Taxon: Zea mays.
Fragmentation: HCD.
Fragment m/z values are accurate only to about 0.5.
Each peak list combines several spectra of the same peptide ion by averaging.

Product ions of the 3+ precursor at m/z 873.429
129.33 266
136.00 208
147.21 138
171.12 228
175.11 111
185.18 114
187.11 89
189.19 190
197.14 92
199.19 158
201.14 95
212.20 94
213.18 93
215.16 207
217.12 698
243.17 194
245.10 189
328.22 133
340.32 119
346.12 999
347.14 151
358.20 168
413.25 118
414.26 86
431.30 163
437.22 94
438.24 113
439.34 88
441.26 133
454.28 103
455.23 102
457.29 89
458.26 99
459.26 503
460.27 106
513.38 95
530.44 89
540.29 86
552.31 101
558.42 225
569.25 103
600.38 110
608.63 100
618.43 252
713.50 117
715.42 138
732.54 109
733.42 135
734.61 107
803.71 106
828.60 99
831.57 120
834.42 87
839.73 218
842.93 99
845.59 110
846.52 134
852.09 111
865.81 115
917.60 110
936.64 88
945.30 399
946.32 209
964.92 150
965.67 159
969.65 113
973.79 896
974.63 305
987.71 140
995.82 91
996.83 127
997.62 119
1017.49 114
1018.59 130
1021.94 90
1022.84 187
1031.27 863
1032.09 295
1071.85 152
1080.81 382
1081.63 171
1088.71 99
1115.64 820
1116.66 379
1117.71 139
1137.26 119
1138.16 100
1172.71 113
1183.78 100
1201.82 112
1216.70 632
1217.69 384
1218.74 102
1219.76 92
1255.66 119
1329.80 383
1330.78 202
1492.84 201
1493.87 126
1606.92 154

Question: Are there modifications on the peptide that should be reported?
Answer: The answer is no.

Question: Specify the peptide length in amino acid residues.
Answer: 23 residues in total.

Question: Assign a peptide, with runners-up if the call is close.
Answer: TDELVDGPNANYITPTALDRWEK (secure)

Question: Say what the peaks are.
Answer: 136.00 imm(Y); 147.21 y1; 189.19 a2; 217.12 b2; 328.22 b3-H2O; 346.12 b3; 431.30 a4; 441.26 b4-H2O; 459.26 b4; 460.27 b4 isotope; 540.29 b5-H2O; 558.42 b5 or y9 2+; 600.38 y4-H2O; 618.43 y4; 715.42 y5-H2O; 733.42 y5; 839.73 y14 2+; 846.52 y6; 917.60 y7; 945.30 y16 2+; 973.79 y17 2+; 1018.59 y8; 1031.27 y18 2+; 1080.81 y19 2+; 1115.64 y9; 1116.66 y9 isotope; 1137.26 y20 2+; 1201.82 y21 2+; 1216.70 y10; 1217.69 y10 isotope; 1329.80 y11; 1330.78 y11 isotope; 1492.84 y12; 1493.87 y12 isotope; 1606.92 y13

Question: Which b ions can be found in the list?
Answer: b2, b3 and b4.